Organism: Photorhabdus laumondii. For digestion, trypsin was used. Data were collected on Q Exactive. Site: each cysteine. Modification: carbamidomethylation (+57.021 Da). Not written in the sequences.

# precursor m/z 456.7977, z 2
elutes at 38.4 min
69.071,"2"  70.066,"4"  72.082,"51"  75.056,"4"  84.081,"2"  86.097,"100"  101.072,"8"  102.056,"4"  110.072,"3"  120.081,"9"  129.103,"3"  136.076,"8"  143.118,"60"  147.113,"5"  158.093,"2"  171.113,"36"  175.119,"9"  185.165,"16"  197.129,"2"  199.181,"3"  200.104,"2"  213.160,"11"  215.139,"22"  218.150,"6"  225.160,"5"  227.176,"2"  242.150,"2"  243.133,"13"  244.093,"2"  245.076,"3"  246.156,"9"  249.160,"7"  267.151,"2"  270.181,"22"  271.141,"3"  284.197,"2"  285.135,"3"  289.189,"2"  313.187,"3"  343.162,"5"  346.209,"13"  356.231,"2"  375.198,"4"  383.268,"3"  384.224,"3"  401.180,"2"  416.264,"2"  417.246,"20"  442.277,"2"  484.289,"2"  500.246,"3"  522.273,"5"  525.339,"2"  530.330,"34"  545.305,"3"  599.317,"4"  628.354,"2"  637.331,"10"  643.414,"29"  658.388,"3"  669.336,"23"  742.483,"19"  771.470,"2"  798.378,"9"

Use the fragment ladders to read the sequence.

The 2+ precursor at m/z 456.7977 corresponds to a neutral mass of 911.581 Da.

We read the y series from the C-terminus, starting from water plus a proton (19.018):
y1 147.113: +128.095 = K
y2 218.150: +71.037 = A
y3 289.189: +71.039 = A
y4 346.209: +57.020 = G
y5 417.246: +71.037 = A
y6 530.330: +113.084 = L/I
y7 643.414: +113.084 = L/I
y8 742.483: +99.069 = V
Step from the final y ion to the whole peptide (MH+): 170.11 = a gap that may be A + V, or G + L/I (this step gives no order)

b ladder from the N-terminus, baseline proton = 1.007:
b2 171.113: +170.106 = a gap that may be A + V, or G + L/I (this step gives no order)
b3 270.181: +99.068 = V
b4 383.268: +113.087 = L/I

Sequence with mass gaps: [170.106]VLLAGAAK. Mass does not tell L from I, so L stands for either.

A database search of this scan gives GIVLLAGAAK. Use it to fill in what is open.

The gap of 170.106 is GI, calculated 170.106.
The whole peptide comes to 911.580 Da, against 911.581 measured.

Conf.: 0.99
Identified fragments: 72.082 [V immonium], 84.081 [K-NH3 immonium], 86.097 [L/I immonium], 129.103 [y1-H2O], 143.118 [a2], 147.113 [y1], 171.113 [b2], 185.165 [int IV-CO], 199.181 [int LL-CO], 200.104 [int AGA], 213.160 [int IV], 218.150 [y2], 227.176 [int LL], 242.150 [int LAG], 270.181 [b3], 271.141 [int AGAA], 289.189 [y3], 313.187 [int LAGA], 346.209 [y4], 383.268 [b4], 417.246 [y5], 530.330 [y6], 643.414 [y7], 742.483 [y8]